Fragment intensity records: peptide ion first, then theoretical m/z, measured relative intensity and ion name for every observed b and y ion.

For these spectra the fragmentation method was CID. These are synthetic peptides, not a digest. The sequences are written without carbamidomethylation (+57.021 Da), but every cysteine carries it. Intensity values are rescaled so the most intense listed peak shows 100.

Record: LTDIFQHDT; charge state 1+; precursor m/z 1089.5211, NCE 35
330.166 1 b3
372.151 15 y3
443.250 2 b4
500.210 6 y4
590.318 3 b5
647.278 17 y5
718.377 9 b6
760.362 23 y6
855.436 52 b7
875.389 11 y7
970.463 100 b8
976.437 2 y8

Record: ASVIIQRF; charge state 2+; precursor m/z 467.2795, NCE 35
159.076 2 b2
166.086 19 y1
258.145 14 b3
282.169 2 y4 2+
322.187 19 y2
338.711 3 y5 2+
371.229 52 b4
384.740 73 b7 2+
388.245 27 y6 2+
431.761 3 y7 2+
450.246 100 y3
484.313 19 b5
563.330 80 y4
612.372 6 b6
676.414 51 y5
768.473 24 b7
775.482 9 y6

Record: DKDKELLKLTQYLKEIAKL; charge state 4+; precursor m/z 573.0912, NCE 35
244.129 4 b2
260.197 6 y2
331.234 4 y3
351.231 4 y6 2+
359.156 6 b3
365.193 1 b6 2+
369.225 3 y9 3+
402.908 1 y10 3+
407.773 7 y7 2+
421.735 3 b7 2+
438.254 3 b11 3+
440.603 6 y11 3+
444.318 9 y4
483.301 12 y12 3+
485.782 12 b8 2+
487.251 10 b4
489.305 4 y8 2+
492.608 3 b12 3+
520.996 10 y13 3+
530.303 10 b13 3+
542.324 10 b9 2+
553.334 16 y9 2+
558.690 42 y14 3+
592.848 4 b10 2+
601.705 6 y15 3+
603.858 15 y10 2+
616.294 12 b5
644.403 28 y16 3+
653.710 9 b16 3+
656.877 16 b11 2+
660.400 34 y11 2+
677.389 42 b17 3+
682.745 46 y17 3+
701.456 21 y6
720.088 100 b18 3+
724.448 21 y12 2+
729.378 18 b6
738.409 22 b12 2+
780.990 7 y13 2+
794.951 24 b13 2+
814.540 4 y7
837.532 6 y14 2+
842.462 13 b7
858.998 7 b14 2+
902.053 6 y15 2+
923.520 6 b15 2+
970.557 3 b8
977.603 3 y8
980.062 6 b16 2+
1015.580 18 b17 2+

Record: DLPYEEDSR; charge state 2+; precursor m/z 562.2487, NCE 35
229.118 3 b2
262.151 2 y2
448.193 100 y7 2+
506.221 2 y4
635.263 2 y5
798.326 2 y6
895.379 14 y7

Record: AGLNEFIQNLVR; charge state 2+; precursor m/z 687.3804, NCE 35
242.150 3 b3
274.187 21 y2
356.193 6 b4
387.271 13 y3
485.235 15 b5
501.314 51 y4
566.809 10 y9 2+
623.351 8 y10 2+
629.373 100 y5
632.304 17 b6
651.862 4 y11 2+
742.457 79 y6
745.388 21 b7
873.446 16 b8
889.525 90 y7
987.489 5 b9
1018.568 29 y8
1100.573 17 b10
1132.611 14 y9
1199.642 21 b11

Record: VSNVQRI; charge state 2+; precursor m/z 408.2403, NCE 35
132.102 4 y1
187.108 30 b2
288.203 22 y2
301.151 13 b3
315.190 22 y5 2+
342.693 31 b6 2+
358.706 7 y6 2+
400.219 100 b4
416.262 75 y3
515.330 32 y4
528.278 7 b5
629.373 92 y5
684.379 11 b6
716.405 32 y6